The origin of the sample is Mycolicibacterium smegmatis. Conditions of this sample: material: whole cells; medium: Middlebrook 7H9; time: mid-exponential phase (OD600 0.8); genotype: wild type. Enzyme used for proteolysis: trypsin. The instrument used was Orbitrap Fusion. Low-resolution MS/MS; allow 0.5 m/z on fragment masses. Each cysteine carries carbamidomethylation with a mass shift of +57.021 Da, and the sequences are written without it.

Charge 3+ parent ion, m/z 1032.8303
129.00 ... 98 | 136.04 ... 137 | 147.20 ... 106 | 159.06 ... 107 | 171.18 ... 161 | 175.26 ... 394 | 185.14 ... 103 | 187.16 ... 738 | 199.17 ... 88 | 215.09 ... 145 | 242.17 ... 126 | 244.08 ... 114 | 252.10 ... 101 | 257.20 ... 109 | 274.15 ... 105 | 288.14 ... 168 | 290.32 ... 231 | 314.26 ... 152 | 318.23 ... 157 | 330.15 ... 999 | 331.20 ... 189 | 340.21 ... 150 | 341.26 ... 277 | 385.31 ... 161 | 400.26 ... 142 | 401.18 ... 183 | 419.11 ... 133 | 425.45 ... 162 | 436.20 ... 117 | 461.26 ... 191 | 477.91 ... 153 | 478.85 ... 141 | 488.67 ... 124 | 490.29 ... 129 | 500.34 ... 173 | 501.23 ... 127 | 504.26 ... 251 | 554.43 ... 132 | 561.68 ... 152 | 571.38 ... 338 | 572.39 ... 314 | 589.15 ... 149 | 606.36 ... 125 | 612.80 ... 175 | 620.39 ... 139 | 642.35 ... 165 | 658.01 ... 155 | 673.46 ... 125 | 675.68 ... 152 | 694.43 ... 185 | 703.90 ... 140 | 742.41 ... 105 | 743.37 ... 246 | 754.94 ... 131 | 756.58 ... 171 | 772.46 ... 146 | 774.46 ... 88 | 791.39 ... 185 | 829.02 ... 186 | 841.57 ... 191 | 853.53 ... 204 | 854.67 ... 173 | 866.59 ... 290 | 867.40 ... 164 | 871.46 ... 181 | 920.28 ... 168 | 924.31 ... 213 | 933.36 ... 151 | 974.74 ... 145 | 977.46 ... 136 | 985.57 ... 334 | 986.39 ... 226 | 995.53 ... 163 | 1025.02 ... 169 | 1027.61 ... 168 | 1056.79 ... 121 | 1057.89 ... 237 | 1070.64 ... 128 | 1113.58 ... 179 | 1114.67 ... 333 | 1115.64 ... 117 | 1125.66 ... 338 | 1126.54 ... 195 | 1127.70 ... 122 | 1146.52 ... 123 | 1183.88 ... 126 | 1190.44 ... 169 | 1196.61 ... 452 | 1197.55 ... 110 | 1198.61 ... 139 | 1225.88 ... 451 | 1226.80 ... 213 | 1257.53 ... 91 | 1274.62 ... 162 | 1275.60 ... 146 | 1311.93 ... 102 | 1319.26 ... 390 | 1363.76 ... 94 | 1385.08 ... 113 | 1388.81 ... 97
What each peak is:
175.26  y1
290.32  y2
866.59  y7
1125.66  y9
1196.61  y10
1190.44  y21^2+
1225.88  y22^2+
330.15  b3
461.26  b4
1363.76  y12-NH3
1198.61  b11-H2O
187.16  a2
136.04  imm Y
159.06  imm W
867.40  y7 isotope
1126.54  y9 isotope
1197.55  y10 isotope
Hits:
  TLDMWAANLEAKKDEAIAMQGQEVYDR (0.90)
PTMs: none
Formula: C133H210N36O45S2
Monoisotopic mass: 3095.4692 Da
Mass error: -0.0 ppm
Intensity explained: 28%
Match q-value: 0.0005
From protein: Methoxy mycolic acid synthase 1 (MSMEG_0913, A0QQX8)
Species: Mycolicibacterium smegmatis